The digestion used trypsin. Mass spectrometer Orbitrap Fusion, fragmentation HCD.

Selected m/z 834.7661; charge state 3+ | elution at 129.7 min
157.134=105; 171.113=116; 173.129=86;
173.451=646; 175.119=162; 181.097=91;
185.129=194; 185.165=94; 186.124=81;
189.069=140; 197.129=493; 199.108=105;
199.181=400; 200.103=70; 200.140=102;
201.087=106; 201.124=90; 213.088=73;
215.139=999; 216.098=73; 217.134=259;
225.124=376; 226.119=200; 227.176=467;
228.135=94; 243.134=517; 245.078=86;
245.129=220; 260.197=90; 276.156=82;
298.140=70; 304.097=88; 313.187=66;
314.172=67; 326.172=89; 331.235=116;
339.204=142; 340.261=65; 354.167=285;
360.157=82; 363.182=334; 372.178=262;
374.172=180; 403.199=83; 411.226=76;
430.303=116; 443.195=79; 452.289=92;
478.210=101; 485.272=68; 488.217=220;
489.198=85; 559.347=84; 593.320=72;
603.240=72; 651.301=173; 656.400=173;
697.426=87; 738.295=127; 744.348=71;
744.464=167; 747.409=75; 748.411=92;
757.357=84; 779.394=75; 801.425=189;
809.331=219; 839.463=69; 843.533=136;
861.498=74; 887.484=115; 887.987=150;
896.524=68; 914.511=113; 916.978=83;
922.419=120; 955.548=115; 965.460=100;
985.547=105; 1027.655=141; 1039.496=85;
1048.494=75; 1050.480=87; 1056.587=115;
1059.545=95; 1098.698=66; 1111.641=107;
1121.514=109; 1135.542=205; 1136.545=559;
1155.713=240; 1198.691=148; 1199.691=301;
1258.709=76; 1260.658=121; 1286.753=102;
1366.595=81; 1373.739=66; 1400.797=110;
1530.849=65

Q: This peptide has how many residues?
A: 22 residues long.

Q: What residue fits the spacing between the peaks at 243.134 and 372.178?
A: The observed gap, 129.044, agrees with the residue mass of glutamate (E), 129.043.

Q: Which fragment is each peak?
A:
  260.197 y2
  331.235 y3
  430.303 y4
  559.347 y5
  744.464 y6
  843.533 y7
  1027.655 y9
  1098.698 y10
  1155.713 y11
  1286.753 y12
  1400.797 y13
  887.484 y16++
  243.134 b2
  372.178 b3
  225.124 b2-H2O
  354.167 b3-H2O
  215.139 a2
  200.103 int GAA
  313.187 int GAAL
  360.157 int DPF
  374.172 int PFE
  485.272 int K(+57.02)EVA
  488.217 int PFEN
  489.198 int EDPF
  887.987 y16++ iso1

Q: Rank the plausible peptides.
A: EIELEDPFENMGAALVK(+57.02)EVAIK [probable]

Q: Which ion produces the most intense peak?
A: m/z 215.139 is identified as a2, representing the first 2 residues (EI), charge 1+, minus CO.